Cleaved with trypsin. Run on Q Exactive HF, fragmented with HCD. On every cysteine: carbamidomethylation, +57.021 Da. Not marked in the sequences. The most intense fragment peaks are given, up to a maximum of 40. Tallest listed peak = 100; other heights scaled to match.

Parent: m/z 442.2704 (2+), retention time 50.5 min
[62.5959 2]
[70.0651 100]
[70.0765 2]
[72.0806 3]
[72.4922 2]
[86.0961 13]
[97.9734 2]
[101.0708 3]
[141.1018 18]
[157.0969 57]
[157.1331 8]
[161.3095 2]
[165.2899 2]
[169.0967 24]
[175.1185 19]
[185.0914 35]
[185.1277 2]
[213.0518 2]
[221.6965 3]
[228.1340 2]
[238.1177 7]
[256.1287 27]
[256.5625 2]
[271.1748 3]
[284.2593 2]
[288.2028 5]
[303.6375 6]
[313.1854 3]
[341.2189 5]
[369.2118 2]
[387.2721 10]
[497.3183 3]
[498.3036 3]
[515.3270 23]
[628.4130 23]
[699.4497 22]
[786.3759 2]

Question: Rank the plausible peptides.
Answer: SPALQVLR 0.99

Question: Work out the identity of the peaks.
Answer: immonium P = 70.0651; a2 = 157.0969; b2 = 185.0914; b3 = 256.1287; int(PA) = 169.0967; y4 = 515.3270; y5 = 628.4130; y6 = 699.4497; y1 = 175.1185; int(PA-CO) = 141.1018; immonium L/I = 86.0961; y3 = 387.2721; int(AL-CO) = 157.1331; b3-H2O = 238.1177; a4 = 341.2189; y2 = 288.2028; y4-NH3 = 498.3036; y2-NH3 = 271.1748; y4-H2O = 497.3183; immonium V = 72.0806; immonium Q = 101.0708; int(ALQ) = 313.1854; a3 = 228.1340; b4 = 369.2118; int(AL) = 185.1277

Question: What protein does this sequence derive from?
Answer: Small ribosomal subunit protein mS39 (PTCD3, Q96EY7, Homo sapiens), residues 351 to 358.

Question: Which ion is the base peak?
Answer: m/z 70.0651 = immonium P; the immonium ion of proline.